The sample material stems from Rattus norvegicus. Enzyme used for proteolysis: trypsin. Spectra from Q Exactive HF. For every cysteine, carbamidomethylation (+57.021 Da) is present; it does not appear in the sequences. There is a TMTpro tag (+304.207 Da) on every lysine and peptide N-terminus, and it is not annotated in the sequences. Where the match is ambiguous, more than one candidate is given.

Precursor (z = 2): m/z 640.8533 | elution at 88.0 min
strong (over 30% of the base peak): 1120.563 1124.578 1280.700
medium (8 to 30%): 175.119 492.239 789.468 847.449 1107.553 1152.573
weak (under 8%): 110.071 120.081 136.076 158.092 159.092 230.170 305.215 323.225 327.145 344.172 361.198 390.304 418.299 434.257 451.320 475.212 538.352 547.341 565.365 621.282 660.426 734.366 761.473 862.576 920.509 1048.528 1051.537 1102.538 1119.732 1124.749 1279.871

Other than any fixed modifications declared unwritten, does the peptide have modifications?
No.

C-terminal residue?
Arginine, symbol R.

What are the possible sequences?
ELIEMWR, probability 99%

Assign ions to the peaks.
{"y1-NH3": 158.092, "immonium W": 159.092, "y1": 175.119, "cleaved tag": 305.215, "y2-NH3": 344.172, "y2": 361.198, "b1": 434.257, "y3-NH3": 475.212, "y3": 492.239, "b2": 547.341, "y4": 621.282, "b3": 660.426, "y5": 734.366, "a4": 761.473, "b4": 789.468, "y6": 847.449, "b5": 920.509, "precursor": 1280.700}

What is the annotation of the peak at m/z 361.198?
m/z 361.198 is due to y2, that is, the last 2 residues (WR), charge 1+.